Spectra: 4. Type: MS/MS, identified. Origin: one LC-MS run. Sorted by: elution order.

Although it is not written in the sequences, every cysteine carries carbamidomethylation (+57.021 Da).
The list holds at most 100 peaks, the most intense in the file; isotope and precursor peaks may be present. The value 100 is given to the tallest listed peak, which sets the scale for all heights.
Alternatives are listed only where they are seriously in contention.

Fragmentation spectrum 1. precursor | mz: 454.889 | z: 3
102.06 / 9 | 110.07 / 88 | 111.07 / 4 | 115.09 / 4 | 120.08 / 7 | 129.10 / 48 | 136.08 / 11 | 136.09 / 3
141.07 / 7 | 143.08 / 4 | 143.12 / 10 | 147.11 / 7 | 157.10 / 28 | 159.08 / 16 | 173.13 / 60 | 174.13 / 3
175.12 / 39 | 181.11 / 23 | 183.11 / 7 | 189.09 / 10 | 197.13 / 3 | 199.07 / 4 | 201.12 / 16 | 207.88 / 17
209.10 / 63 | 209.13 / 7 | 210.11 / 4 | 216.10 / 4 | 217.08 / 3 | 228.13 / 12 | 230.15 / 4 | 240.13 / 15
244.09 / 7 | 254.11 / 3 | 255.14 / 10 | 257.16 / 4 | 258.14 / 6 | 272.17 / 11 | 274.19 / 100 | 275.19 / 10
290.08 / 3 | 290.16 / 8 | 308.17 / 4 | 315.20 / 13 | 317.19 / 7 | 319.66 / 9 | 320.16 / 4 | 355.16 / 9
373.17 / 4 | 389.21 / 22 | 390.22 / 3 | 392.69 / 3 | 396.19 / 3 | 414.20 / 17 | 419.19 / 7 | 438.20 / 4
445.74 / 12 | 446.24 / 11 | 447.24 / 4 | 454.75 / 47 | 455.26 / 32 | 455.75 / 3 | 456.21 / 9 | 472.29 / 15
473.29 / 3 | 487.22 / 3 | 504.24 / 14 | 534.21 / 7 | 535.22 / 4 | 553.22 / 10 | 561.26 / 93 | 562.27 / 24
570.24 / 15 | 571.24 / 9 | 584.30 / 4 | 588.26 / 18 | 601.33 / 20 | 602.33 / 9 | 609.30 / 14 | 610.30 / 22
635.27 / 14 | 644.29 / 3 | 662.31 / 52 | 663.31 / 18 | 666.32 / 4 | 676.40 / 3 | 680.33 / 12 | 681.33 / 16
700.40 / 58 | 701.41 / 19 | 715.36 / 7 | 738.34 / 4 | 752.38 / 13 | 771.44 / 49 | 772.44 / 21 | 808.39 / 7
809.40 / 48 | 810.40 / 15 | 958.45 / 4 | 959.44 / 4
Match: EKDTNLTGDDVR
Reliability: 99%
Formula: C54H91N17O24; Calculated monoisotopic mass: 1361.6423 Da; Protein: DNA gyrase subunit B (gyrB, A0A9R0U4A8); Precursor neutral mass: 1361.645 Da
Fragment matches: 175.12 = y1 +R; 274.19 = y2 +V; 389.21 = y3 +D; 504.24 = y4 +D; 561.26 = y5 +G; 662.31 = y6 +T; 258.14 = b2 +EK; 373.17 = b3 +D; 588.26 = b5 +TN; 257.16 = y2-NH3; 644.29 = y6-H2O; 240.13 = b2-H2O; 355.16 = b3-H2O; 392.69 = b7-H2O++; 102.06 = a1; 230.15 = a2; 275.19 = y2 isotope; 390.22 = y3 isotope; 562.27 = y5 isotope; 663.31 = y6 isotope
Probable second peptide in the scan: VGAAYEAAR [z=2] - 157.10 = b2; 228.13 = b3; 317.19 = y3; 446.24 = y4; 609.30 = y5; 808.39 = y8

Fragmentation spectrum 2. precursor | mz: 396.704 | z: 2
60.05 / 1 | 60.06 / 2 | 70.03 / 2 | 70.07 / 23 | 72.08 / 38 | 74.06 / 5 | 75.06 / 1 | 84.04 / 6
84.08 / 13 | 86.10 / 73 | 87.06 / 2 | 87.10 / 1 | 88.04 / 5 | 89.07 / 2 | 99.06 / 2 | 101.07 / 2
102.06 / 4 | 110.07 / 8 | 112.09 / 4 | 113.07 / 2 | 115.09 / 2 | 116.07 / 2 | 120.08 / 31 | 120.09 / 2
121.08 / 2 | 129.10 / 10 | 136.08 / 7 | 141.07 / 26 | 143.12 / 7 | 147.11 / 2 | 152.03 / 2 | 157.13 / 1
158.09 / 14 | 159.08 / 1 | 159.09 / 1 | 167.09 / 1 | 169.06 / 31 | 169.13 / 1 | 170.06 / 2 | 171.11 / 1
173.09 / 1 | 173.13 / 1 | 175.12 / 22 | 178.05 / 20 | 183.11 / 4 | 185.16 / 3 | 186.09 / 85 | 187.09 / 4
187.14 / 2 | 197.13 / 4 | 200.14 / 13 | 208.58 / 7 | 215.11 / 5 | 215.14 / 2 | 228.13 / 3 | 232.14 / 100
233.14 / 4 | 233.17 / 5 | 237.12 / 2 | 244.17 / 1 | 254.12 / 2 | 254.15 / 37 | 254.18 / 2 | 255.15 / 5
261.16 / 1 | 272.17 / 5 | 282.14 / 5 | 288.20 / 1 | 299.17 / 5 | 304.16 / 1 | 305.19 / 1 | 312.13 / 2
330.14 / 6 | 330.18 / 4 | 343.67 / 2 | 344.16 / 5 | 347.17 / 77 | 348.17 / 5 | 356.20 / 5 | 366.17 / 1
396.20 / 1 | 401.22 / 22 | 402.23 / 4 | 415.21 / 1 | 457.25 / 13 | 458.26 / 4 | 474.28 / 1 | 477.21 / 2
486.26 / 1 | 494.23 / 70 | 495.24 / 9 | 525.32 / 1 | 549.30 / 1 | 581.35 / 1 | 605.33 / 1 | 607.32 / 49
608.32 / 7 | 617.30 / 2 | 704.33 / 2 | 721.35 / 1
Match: ANLFDGR
Reliability: 99%
Formula: C34H53N11O11; Calculated monoisotopic mass: 791.3926 Da; Protein: DNA-directed RNA polymerase subunit beta (rpoB, Q9L637); Precursor neutral mass: 791.393 Da
Fragment matches: 175.12 = y1 +R; 232.14 = y2 +G; 347.17 = y3 +D; 494.23 = y4 +F; 607.32 = y5 +L; 304.16 = y5++; 186.09 = b2 +AN; 299.17 = b3 +L; 215.11 = y2-NH3; 330.14 = y3-NH3; 477.21 = y4-NH3; 704.33 = y6-NH3; 169.06 = b2-NH3; 282.14 = b3-NH3; 158.09 = a2; 200.14 = int(NL-CO); 228.13 = int(NL); 233.17 = int(LF-CO); 261.16 = int(LF); 86.10 = immonium L/I; 87.06 = immonium N; 88.04 = immonium D; 112.09 = immonium R-NH3; 120.08 = immonium F; 87.10 = immonium L/I isotope; 121.08 = immonium F isotope; 187.09 = b2 isotope; 233.14 = y2 isotope; 348.17 = y3 isotope; 495.24 = y4 isotope; 608.32 = y5 isotope

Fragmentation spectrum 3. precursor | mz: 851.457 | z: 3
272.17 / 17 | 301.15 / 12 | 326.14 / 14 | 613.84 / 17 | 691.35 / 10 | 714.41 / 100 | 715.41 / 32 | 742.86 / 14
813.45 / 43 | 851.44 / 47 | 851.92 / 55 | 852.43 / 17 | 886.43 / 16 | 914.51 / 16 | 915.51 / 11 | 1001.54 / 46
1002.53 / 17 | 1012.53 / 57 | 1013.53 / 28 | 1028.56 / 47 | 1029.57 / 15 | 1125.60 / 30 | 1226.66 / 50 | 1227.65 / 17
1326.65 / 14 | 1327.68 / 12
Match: RPDVVFVTSPNNPTGGSIPLSELR
Reliability: 90%
Formula: C112H182N32O36; Calculated monoisotopic mass: 2551.3395 Da; Protein: Histidinol-phosphate aminotransferase (hisC, A0A9R0U7L1); Precursor neutral mass: 2551.349 Da
Fragment matches: 714.41 = y6; 1028.56 = y10; 1226.66 = y12 +PT; 613.84 = y12++; 813.45 = b7; 914.51 = b8 +T; 1001.54 = b9 +S; 1326.65 = b12 +PNN; 326.14 = int(PNN); 715.41 = y6 isotope; 1029.57 = y10 isotope; 1227.65 = y12 isotope

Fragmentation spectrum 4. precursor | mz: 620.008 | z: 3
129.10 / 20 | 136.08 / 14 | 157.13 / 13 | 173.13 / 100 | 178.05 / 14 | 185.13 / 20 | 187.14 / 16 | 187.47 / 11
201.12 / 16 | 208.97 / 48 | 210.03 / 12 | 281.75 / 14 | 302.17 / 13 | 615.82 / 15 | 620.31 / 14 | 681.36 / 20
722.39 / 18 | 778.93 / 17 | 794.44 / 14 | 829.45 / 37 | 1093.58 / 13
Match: SLTLAAAHADIIGFTGTAK
Reliability: 90%
Formula: C83H136N22O26; Calculated monoisotopic mass: 1856.9996 Da; Protein: Coenzyme F420-dependent N5,N10-methenyltetrahydromethanopterin reductase (RAM_47445, A0A9R0UFI4); Precursor neutral mass: 1857.002 Da
Fragment matches: 681.36 = y7; 794.44 = y8 +I; 1093.58 = y11 +ADI; 615.82 = y12++ +H; 722.39 = y15++ +AAA; 778.93 = y16++ +L; 829.45 = y17++ +T; 201.12 = b2 +SL; 302.17 = b3 +T; 129.10 = y1-H2O; 173.13 = a2; 157.13 = int(LA-CO); 185.13 = int(LA)

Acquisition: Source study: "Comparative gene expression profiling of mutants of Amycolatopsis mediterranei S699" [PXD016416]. Sample species: Amycolatopsis mediterranei S699. Sample conditions: material: cells. Cleavage enzyme: trypsin. Mass spectrometer: Q Exactive.